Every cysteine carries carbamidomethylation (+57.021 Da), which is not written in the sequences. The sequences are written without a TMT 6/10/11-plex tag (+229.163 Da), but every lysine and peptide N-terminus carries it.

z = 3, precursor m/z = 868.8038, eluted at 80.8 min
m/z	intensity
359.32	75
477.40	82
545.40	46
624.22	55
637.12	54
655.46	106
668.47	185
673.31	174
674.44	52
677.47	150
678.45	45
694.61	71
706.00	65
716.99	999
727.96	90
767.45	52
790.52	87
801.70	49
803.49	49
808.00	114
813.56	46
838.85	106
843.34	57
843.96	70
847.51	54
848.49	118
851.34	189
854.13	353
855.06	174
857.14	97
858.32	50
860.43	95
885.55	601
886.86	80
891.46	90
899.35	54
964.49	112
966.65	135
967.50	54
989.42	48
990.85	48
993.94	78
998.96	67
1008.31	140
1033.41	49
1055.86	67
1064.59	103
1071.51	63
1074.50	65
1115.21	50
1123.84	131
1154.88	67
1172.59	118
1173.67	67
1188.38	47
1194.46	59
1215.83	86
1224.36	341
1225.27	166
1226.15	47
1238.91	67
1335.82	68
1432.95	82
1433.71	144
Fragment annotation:
477.40  y2 +TK
677.47  y4 +SL
790.52  y5 +L
891.46  y6 +T
990.85  y7 +V
1238.91  y9 +PE[+21.9819]
1335.82  y10 +P
668.47  y10^2
1432.95  y11 +P
716.99  y11^2
767.45  y12^2 +T
860.43  y13^2 +W
966.65  y15^2 +PD
1123.84  y18^2 +VSQ
545.40  b3 +EVS
673.31  b4 +Q
885.55  b6 +PD
1071.51  b7 +W
1172.59  b8 +T
808.00  b12^2
964.49  b15^2 +VTL
1008.31  b16^2 +S
1064.59  b17^2 +L
655.46  b4-H2O
848.49  b13-H2O^2
998.96  b16-H2O^2
674.44  b4 iso1
678.45  y4 iso1
1173.67  b8 iso1
Sequence: EVSQPDWTPPPEVTLSLTK with a sodium ion in place of a proton (+21.982 Da) (unlocalised) [90%]
Protein's organism: Mus musculus
Observed mass: 2603.390 Da

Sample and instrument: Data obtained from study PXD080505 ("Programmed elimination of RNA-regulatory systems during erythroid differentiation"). Organisms in this study: Homo sapiens and Mus musculus. Conditions of this sample: material: sorted blood reticulocytes; method: TMT multiplexed, SPS-MS3 with FAIMS; fraction: BPRP fraction 05. Cleavage enzyme: trypsin. The spectra were recorded with CID fragmentation. Low-resolution MS/MS; allow 0.5 m/z on fragment masses.